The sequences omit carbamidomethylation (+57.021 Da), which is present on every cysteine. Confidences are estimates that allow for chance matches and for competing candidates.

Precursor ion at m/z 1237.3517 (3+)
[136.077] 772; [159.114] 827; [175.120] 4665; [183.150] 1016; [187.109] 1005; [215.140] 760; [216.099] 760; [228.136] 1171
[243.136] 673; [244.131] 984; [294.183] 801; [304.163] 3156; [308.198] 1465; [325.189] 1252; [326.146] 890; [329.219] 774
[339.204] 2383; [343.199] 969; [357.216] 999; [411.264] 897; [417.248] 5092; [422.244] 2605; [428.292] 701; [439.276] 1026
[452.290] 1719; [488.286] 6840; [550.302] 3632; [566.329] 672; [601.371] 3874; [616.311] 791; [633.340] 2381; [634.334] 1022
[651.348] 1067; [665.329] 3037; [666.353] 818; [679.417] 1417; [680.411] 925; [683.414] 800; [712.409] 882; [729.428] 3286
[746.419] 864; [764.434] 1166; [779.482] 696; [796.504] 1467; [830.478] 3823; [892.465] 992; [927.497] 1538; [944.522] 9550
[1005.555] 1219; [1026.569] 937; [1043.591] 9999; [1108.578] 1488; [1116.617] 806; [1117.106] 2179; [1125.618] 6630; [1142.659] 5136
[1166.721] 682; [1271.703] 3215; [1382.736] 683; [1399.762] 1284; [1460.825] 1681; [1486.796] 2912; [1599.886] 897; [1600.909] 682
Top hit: VSVGILNIKLEMYPPLNQTLSQEVVNTQLALER [0.99]
Modifications: none | Elemental formula: C165H277N43O51S | Precursor mass error: +5.6 ppm | Cleavages seen: 20 of 32 | Source protein: Centrosomal protein of 76 kDa (CEP76, Q8TAP6) | Position in protein: 241-273 | Measured neutral mass: 3709.033 Da | Order not shown by the fragments: V1-S2, V3-G4, I5-N7, K9-E11, M12-Y13, P14-T19
What each peak is: Imm-Y at 136.08; a2 at 159.11; y1 at 175.12; b2 at 187.11; internal TL at 215.14; internal SQ at 216.10; internal LN at 228.14; internal LE at 243.14; internal SVG at 244.13; y2 at 304.16; internal PPL at 308.20; b4-H2O at 325.19; b4 at 343.20; internal SVGI at 357.22; y3 at 417.25; internal PPLN at 422.24; y4 at 488.29; internal PPLNQ at 550.30; y5 at 601.37; internal PPLNQT at 651.35; b7 at 683.41; y6-NH3 at 712.41; y6 at 729.43; b8 at 796.50; y7 at 830.48; y8-NH3 at 927.50; y8 at 944.52; y9-NH3 at 1026.57; y9 at 1043.59; y20-H2O 2+ at 1116.62; y20-NH3 2+ at 1117.11; y20 2+ at 1125.62; y10 at 1142.66; b11 at 1166.72; y11 at 1271.70; y12-NH3 at 1382.74; y12 at 1399.76; b13 at 1460.83; y13 at 1486.80; y14 at 1599.89

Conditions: Sample organism: Homo sapiens. Proteolysis was carried out with trypsin. The peptide ions were fragmented by HCD.